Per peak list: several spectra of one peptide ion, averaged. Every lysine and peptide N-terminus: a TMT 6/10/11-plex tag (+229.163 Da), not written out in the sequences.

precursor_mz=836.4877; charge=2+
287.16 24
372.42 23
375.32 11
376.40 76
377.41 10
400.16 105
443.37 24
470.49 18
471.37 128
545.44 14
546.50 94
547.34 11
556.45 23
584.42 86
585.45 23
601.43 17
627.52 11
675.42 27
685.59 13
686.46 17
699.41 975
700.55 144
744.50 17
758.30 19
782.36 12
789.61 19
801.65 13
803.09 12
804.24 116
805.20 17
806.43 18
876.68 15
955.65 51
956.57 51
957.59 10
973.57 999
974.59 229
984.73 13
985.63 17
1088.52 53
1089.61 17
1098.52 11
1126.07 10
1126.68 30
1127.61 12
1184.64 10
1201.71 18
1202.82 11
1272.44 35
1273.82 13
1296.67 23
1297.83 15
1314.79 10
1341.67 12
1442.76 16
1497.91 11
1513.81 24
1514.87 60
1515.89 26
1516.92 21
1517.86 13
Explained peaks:
376.40  y1 +K
546.50  y3 +GL
675.42  y4 +E
973.57  y7 +PSN
1088.52  y8 +D
287.16  b1 +G
400.16  b2 +L
471.37  b3 +A
584.42  b4 +L
699.41  b5 +D
1126.68  b9
1296.67  b11 +GL
955.65  y7-H2O
956.57  y7-NH3
372.42  a2
443.37  a3
556.45  a4
377.41  y1 M+1
547.34  y3 M+1
585.45  b4 M+1
700.55  b5 M+1
957.59  y7-NH3 M+1
974.59  y7 M+1
1089.61  y8 M+1
1127.61  b9 M+1
1297.83  b11 M+1
Proposed peptide: GLALDPSNEGLK (99%)
Mods: only the fixed ones
Chemical formula: C68[13C]8H128N16[15N]2O23
Theoretical neutral mass: 1670.9609 Da
Order taken from the database: P6-N8, G10-L11

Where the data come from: The sample is from Zea mays. Spectra were acquired by CID fragmentation. Low-resolution MS/MS; allow 0.5 m/z on fragment masses.